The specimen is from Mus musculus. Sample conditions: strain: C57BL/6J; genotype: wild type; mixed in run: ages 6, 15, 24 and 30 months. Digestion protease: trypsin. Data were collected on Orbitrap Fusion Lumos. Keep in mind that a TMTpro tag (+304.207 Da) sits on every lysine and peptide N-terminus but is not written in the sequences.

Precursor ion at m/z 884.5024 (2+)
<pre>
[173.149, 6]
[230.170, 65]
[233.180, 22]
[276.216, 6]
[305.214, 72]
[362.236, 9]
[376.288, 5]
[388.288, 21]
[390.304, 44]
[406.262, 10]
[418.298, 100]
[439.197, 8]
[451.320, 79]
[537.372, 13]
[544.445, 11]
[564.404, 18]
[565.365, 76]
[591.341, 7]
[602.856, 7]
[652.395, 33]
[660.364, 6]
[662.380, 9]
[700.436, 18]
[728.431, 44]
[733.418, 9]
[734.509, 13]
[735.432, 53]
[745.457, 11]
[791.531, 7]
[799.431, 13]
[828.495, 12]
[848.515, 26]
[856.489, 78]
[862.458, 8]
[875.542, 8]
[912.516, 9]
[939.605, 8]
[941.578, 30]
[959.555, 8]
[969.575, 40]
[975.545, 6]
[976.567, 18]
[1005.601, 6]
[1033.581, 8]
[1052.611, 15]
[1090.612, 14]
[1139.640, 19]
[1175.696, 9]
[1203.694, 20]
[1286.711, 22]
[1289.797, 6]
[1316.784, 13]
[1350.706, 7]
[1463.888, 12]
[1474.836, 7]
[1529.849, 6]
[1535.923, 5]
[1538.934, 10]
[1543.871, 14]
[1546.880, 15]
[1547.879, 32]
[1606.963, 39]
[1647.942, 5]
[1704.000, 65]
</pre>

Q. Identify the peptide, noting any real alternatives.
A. IFYQIM[+15.9949]SNK
P(correct): 99%

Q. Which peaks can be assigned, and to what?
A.
* 418.298 = b1
* 451.320 = y1
* 856.489 = b4
* 565.365 = b2
* 305.214 = whole tag
* 735.432 = y4-CH4SO
* 728.431 = b3
* 390.304 = a1
* 969.575 = b5
* 652.395 = y3
* 941.578 = a5
* 848.515 = y5-CH4SO
* 1286.711 = y8-CH4SO
* 1139.640 = y7-CH4SO
* 700.436 = a3
* 1052.611 = b6-CH4SO
* 537.372 = a2
* 799.431 = y4
* 828.495 = a4
* 912.516 = y5
* 439.197 = FYQ internal
* 1350.706 = y8